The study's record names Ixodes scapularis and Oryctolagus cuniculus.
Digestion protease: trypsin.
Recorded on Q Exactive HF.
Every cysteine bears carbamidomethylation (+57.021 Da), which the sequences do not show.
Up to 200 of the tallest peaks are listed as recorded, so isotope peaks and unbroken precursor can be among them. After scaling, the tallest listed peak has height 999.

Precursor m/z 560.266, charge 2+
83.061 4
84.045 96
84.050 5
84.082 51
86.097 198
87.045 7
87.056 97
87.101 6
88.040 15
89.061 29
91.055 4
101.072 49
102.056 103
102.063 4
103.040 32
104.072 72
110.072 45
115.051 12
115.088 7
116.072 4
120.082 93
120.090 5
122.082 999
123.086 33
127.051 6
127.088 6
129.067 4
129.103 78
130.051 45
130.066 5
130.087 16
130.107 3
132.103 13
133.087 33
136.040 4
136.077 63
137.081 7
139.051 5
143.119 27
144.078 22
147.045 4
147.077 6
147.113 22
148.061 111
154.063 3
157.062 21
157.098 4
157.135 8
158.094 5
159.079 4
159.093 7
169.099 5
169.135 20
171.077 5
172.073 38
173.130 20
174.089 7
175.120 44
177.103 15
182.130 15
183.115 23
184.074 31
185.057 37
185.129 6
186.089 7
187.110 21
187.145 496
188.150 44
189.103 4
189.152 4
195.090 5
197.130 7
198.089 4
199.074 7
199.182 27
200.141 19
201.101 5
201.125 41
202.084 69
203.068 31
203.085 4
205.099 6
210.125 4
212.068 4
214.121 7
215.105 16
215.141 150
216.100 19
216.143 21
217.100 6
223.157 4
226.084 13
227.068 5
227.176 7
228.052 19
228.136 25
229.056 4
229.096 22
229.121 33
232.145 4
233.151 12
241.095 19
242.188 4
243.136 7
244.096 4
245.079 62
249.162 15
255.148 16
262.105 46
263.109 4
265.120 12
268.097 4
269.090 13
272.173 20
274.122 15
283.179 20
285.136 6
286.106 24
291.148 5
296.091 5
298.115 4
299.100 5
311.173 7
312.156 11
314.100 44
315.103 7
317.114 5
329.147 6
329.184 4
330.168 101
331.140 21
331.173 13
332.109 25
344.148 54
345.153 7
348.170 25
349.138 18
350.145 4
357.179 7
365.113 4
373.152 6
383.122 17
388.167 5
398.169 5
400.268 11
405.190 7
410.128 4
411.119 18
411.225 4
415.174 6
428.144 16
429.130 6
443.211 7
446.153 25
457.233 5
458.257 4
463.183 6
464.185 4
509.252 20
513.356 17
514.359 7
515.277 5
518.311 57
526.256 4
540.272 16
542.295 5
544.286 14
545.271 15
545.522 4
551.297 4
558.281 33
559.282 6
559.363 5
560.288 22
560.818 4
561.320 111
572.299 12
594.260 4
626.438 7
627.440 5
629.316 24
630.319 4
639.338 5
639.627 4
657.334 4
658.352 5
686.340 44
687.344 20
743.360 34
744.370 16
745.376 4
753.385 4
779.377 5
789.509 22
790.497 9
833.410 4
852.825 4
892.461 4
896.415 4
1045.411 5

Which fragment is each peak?
148.061	y1
262.105	y2
349.138	y3
463.183	y4
215.141	b2
330.168	b3
558.281	b5
130.051	y1-18
244.096	y2-18
245.079	y2-17
332.109	y3-17
446.153	y4-17
197.130	b2-18
312.156	b3-18
540.272	b5-18
639.338	b6-18
753.385	b7-18
187.145	a2
329.147	int DVN
344.148	int DLD
457.233	int LDLD
84.045	imm E-18
86.097	imm L/I
87.056	imm N
88.040	imm D
102.056	imm E
87.101	imm L/I+i
188.150	a2+i
189.152	a2+2i
216.143	b2+i
263.109	y2+i
331.173	b3+i
345.153	int DLD+i
350.145	y3+i
559.282	b5+i

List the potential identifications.
TLDLDVNSNE (99%)

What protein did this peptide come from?
Secreted protein, putative (8038125, B7QA05, Ixodes scapularis), residues 99 to 108.

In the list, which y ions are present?
y1, y2, y3 and y4.

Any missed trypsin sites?
The peptide contains none.

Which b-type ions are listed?
b2, b3 and b5.